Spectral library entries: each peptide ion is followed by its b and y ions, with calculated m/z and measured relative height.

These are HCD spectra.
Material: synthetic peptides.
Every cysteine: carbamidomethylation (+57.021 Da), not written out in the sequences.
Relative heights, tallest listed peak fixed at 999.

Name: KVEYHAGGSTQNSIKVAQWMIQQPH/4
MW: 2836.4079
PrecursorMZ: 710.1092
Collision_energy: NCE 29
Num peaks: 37
156.077 999 y1
228.171 59 b2
253.130 558 y2
311.669 59 y5(2+)
329.171 88 b5(2+)
357.213 29 b3
364.690 59 b6(2+)
381.188 88 y3
465.227 29 b9(2+)
509.247 147 y4
515.751 29 b10(2+)
520.277 29 b4
567.297 29 b16(3+)
579.781 88 b11(2+)
622.331 294 y5
633.662 29 b18(3+)
636.802 88 b12(2+)
657.336 118 b5
680.318 88 b13(2+)
683.358 59 y11(2+)
695.689 88 b19(3+)
704.021 441 y19(3+)
728.373 88 b6
736.860 88 b14(2+)
753.371 206 y6
783.417 29 y13(2+)
800.908 29 b15(2+)
840.438 59 y14(2+)
850.442 59 b16(2+)
885.960 59 b17(2+)
929.448 59 b9
939.451 147 y7
949.990 147 b18(2+)
1043.029 118 b19(2+)
1055.529 29 y19(2+)
1108.549 59 b20(2+)
1138.546 59 y9

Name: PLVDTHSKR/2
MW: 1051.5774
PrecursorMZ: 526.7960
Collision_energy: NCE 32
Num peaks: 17
175.119 160 y1
211.144 440 b2
303.214 20 y2
310.213 70 b3
314.680 40 y5(2+)
372.193 40 y6(2+)
390.246 60 y3
421.728 270 y7(2+)
425.239 90 b4
478.270 260 y8(2+)
527.305 999 y4
628.353 210 y5
663.346 20 b6
743.379 310 y6
842.448 440 y7
878.473 20 b8
955.532 110 y8

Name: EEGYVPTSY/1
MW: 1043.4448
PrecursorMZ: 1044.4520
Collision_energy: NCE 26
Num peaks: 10
259.092 10 b2
269.113 50 y2
316.114 30 b3
370.161 30 y3
467.214 999 y4
479.177 130 b4
566.282 90 y5
578.246 100 b5
776.346 10 b7
863.378 20 b8

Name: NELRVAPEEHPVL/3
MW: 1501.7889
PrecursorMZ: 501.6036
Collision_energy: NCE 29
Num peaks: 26
132.102 370 y1
231.170 60 y2
244.093 220 b2
257.143 150 b4(2+)
306.677 170 b5(2+)
328.223 440 y3
342.195 100 b6(2+)
357.177 30 b3
410.714 799 y7(2+)
446.232 220 y8(2+)
455.243 30 b8(2+)
465.282 100 y4
513.278 220 b4
573.817 130 y10(2+)
588.294 120 b10(2+)
594.325 150 y5
612.346 280 b5
630.359 939 y11(2+)
683.383 350 b6
686.354 70 b12(2+)
694.880 250 y12(2+)
723.367 130 y6
820.420 999 y7
891.457 40 y8
909.479 20 b8
1038.521 70 b9

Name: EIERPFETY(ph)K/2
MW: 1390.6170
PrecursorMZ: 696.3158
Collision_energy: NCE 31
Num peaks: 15
147.113 729 y1
243.134 250 b2
390.142 999 y2
491.190 849 y3
510.731 300 y7(2+)
528.278 599 b4
631.794 589 y9(2+)
767.301 90 y5
772.399 130 b6
864.354 889 y6
901.441 899 b7
1002.489 729 b8
1020.455 90 y7
1149.498 230 y8
1245.519 440 b9

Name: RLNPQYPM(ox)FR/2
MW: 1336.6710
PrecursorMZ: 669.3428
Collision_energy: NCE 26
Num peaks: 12
175.119 450 y1
270.192 100 b2
322.187 120 y2
384.235 350 b3
477.729 100 y7(2+)
566.276 110 y4
609.347 330 b5
772.410 999 b6
954.450 240 y7
1068.493 110 y8
1163.567 300 b9
1181.577 230 y9

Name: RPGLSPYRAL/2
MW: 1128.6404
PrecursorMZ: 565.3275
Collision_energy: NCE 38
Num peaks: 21
132.102 160 y1
203.139 180 y2
254.161 50 b2
256.153 20 b5(2+)
304.679 80 b6(2+)
310.182 20 y5(2+)
311.183 30 b3
359.240 40 y3
386.211 10 b7(2+)
424.267 120 b4
464.262 539 b8(2+)
499.780 190 b9(2+)
511.299 669 b5
522.303 20 y4
608.352 10 b6
619.356 290 y5
706.388 280 y6
771.415 440 b7
819.472 130 y7
876.494 420 y8
973.547 999 y9

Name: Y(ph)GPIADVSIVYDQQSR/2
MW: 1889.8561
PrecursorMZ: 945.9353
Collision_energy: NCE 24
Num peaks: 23
175.119 40 y1
262.151 70 y2
390.210 70 y3
398.111 90 b3
511.195 250 b4
518.268 150 y4
582.232 380 b5
633.295 250 y5
697.259 170 b6
795.910 400 y14(2+)
796.358 939 y6
824.420 40 y15(2+)
883.360 100 b8
895.427 809 y7
996.444 180 b9
1008.511 250 y8
1095.543 999 y9
1194.611 270 y10
1258.576 60 b11
1309.638 470 y11
1373.602 40 b12
1380.675 629 y12
1493.759 20 y13

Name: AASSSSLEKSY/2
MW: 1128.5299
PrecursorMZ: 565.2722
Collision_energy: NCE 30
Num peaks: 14
143.081 999 b2
182.081 390 y1
230.114 310 b3
269.113 370 y2
397.208 450 y3
494.235 130 y9(2+)
526.251 230 y4
639.335 300 y5
726.367 480 y6
813.399 609 y7
900.431 380 y8
948.463 170 b10
987.463 849 y9
1058.500 110 y10

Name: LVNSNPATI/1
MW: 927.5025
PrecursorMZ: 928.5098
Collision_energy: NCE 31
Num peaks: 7
213.160 240 b2
233.150 320 y2
327.203 420 b3
401.239 999 y4
414.235 120 b4
528.278 280 b5
696.367 120 b7

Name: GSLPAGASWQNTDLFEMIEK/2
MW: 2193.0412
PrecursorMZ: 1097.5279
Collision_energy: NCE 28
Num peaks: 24
147.113 20 y1
258.145 40 b3
276.155 60 y2
355.198 20 b4
389.239 60 y3
426.235 20 b5
520.280 60 y4
554.293 50 b7
641.325 30 b8
649.323 60 y5
796.391 60 y6
827.405 20 b9
884.914 20 y15(2+)
909.475 40 y7
955.463 20 b10
968.959 999 y17(2+)
1024.502 40 y8
1025.501 100 y18(2+)
1125.550 50 y9
1239.593 90 y10
1367.651 80 y11
1553.730 60 y12
1640.762 80 y13
1768.821 30 y15

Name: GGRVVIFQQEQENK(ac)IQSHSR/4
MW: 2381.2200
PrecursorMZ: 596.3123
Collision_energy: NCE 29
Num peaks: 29
175.119 70 y1
235.148 30 b5(2+)
262.151 130 y2
291.690 20 b6(2+)
307.654 20 y5(2+)
364.196 30 y6(2+)
365.224 110 b7(2+)
370.220 30 b4
399.210 130 y3
429.253 70 b8(2+)
449.249 30 y7(2+)
469.288 410 b5
486.242 290 y4
493.283 60 b9(2+)
506.270 150 y8(2+)
509.250 20 y12(3+)
552.622 20 b14(3+)
557.804 20 b10(2+)
570.791 240 y9(2+)
582.372 999 b6
614.300 440 y5
634.821 240 y10(2+)
699.342 310 y11(2+)
727.385 270 y6
729.441 500 b7
763.371 290 y12(2+)
827.401 80 y13(2+)
857.499 230 b8
900.935 30 y14(2+)